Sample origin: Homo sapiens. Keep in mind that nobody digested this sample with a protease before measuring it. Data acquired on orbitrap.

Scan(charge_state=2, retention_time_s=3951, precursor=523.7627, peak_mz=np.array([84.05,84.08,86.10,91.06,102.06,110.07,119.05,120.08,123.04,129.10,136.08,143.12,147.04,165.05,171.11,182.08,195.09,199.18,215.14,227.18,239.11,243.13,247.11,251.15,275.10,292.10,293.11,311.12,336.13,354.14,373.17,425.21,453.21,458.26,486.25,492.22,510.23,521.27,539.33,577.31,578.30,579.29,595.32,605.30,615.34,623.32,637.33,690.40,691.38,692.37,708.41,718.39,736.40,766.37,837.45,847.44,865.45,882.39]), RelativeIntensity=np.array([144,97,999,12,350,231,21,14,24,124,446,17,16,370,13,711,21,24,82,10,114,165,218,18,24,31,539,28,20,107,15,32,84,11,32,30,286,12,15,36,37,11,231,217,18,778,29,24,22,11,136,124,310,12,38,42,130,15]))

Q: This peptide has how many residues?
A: Length: 9 residues.

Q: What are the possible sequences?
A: HTDVGLLEY, 99%

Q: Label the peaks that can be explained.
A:
m/z 182.08: y1 +Y
m/z 311.12: y2 +E
m/z 239.11: b2 +HT
m/z 354.14: b3 +D
m/z 453.21: b4 +V
m/z 510.23: b5 +G
m/z 623.32: b6 +L
m/z 736.40: b7 +L
m/z 865.45: b8 +E
m/z 293.11: y2-H2O
m/z 336.13: b3-H2O
m/z 492.22: b5-H2O
m/z 605.30: b6-H2O
m/z 718.39: b7-H2O
m/z 847.44: b8-H2O
m/z 425.21: a4
m/z 595.32: a6
m/z 708.41: a7
m/z 837.45: a8
m/z 143.12: int. GL-CO
m/z 171.11: int. GL
m/z 199.18: int. LL-CO
m/z 215.14: int. LE-CO
m/z 227.18: int. LL
m/z 243.13: int. LE
m/z 373.17: int. TDVG
m/z 84.05: immonium E-H2O
m/z 86.10: immonium L/I
m/z 102.06: immonium E
m/z 110.07: immonium H
m/z 136.08: immonium Y

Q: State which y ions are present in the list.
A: y1 and y2.